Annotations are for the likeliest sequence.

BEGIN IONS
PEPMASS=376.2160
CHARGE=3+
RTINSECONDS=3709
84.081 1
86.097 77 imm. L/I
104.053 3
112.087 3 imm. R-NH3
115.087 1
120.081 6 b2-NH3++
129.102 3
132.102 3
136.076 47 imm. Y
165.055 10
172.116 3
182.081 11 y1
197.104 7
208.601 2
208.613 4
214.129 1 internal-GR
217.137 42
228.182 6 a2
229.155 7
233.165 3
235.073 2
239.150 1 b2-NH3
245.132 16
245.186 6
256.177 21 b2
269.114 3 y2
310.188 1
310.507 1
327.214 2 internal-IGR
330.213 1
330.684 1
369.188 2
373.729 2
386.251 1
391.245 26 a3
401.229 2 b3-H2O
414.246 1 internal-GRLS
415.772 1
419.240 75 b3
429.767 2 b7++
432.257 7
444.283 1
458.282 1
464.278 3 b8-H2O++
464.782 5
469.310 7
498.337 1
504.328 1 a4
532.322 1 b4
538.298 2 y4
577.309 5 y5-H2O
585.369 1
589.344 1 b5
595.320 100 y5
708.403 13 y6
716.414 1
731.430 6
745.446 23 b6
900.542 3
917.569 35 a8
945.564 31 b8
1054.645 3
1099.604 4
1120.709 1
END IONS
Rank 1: RVYIGRLSY
Certainty: almost certain, 99%
Close rivals: nothing close
PTMs: none | Monoisotopic mass: 1125.6295 Da | Residues the ladder does not order: R1-V2

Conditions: The sample was prepared from Homo sapiens. The samples were not digested with a protease. Instrument = orbitrap.